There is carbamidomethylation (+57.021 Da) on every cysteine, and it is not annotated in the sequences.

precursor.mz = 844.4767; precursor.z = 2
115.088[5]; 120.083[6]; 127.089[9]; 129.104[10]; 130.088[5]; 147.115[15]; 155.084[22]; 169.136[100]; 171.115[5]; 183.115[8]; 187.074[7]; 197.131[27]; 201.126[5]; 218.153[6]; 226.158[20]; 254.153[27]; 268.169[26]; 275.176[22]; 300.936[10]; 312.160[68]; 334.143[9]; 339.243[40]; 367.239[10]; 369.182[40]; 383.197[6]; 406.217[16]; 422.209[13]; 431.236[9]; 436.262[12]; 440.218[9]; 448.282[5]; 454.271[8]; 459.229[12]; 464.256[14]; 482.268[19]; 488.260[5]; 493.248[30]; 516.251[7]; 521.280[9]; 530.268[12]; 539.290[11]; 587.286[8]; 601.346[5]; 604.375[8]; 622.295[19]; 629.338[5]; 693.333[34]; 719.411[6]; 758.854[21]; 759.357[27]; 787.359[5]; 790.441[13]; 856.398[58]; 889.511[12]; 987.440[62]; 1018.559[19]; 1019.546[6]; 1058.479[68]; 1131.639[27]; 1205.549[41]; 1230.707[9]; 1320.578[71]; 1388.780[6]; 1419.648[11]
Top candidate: EGIGTVIEVADGVTSLK [0.90]
Modifications: none
Elemental formula: C73H126N18O27
Matched intensity: 13%
Bond coverage: 10 of 16
Measured neutral mass: 1686.939 Da
Order not shown by the fragments: E1-G2, G4-T5, A10-D11, G12-V13, T14-L16
Marked peaks: {"129.104": "y1-18", "130.088": "y1-17", "147.115": "y1", "187.074": "b2", "440.218": "b5-18", "448.282": "y4", "539.290": "b6-18", "604.375": "y6", "790.441": "y8", "889.511": "y9", "1018.559": "y10", "1131.639": "y11", "1230.707": "y12", "1388.780": "y14"}

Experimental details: Recorded for this sample: material: bacterial cells; medium: meat simulation medium; time: exponential growth phase. Protease used: trypsin. Precursors were fragmented using HCD; instrument: Q Exactive HF-X.